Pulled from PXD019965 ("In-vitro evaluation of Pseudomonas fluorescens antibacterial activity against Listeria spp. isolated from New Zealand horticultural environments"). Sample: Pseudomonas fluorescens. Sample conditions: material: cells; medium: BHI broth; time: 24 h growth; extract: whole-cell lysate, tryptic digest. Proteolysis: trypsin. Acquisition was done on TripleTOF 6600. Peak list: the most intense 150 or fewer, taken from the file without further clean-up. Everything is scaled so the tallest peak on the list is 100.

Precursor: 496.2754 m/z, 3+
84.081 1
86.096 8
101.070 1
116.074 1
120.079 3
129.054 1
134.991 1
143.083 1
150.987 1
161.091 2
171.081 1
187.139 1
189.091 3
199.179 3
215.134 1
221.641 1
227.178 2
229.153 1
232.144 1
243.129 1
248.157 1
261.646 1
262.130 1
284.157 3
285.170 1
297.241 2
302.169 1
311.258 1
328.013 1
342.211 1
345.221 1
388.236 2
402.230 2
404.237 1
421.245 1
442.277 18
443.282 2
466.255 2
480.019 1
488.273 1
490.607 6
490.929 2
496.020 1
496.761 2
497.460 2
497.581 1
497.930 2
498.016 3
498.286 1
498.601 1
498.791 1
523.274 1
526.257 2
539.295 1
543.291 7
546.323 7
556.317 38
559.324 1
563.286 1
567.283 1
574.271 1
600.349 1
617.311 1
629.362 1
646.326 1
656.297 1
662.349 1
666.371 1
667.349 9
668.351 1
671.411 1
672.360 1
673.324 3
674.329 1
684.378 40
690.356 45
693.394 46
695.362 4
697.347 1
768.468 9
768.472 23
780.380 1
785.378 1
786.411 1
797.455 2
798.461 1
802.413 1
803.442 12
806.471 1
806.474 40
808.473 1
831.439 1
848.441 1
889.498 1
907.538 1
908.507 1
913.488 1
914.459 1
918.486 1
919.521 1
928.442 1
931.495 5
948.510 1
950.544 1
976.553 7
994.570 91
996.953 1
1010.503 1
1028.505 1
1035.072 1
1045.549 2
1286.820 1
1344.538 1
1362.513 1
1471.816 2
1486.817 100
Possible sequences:
1) KNVSNFLQNPLGR, probability 99%
PTMs: none | Monoisotopic mass: 1485.8052 Da | Precursor error: -0.6 ppm | Intensity explained: 52% | Bonds covered: 8 of 12 | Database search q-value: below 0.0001 | Order not shown by the fragments: K1-V3, S4-N5, G12-R13
Annotated peaks:
immonium K-NH3: 84.081
immonium L/I: 86.096
immonium Q: 101.070
immonium F: 120.079
y4++: 221.641
y2: 232.144
b3: 342.211
y3: 345.221
b7++: 402.230
y4: 442.277
y4 isotope: 443.282
b8++: 466.255
parent-NH3+++: 490.607
b9++: 523.274
b5-NH3: 526.257
y5-NH3: 539.295
b5: 543.291
y5: 556.317
b10-NH3++: 563.286
y6-NH3: 667.349
y6-NH3 isotope: 668.351
b6-NH3: 673.324
b6-NH3 isotope: 674.329
y6: 684.378
b6: 690.356
b7-NH3: 786.411
y7: 797.455
y7 isotope: 798.461
b7: 803.442
b8-H2O: 913.488
b8-NH3: 914.459
b8: 931.495
b9-NH3: 1028.505
b9: 1045.549
parent: 1486.817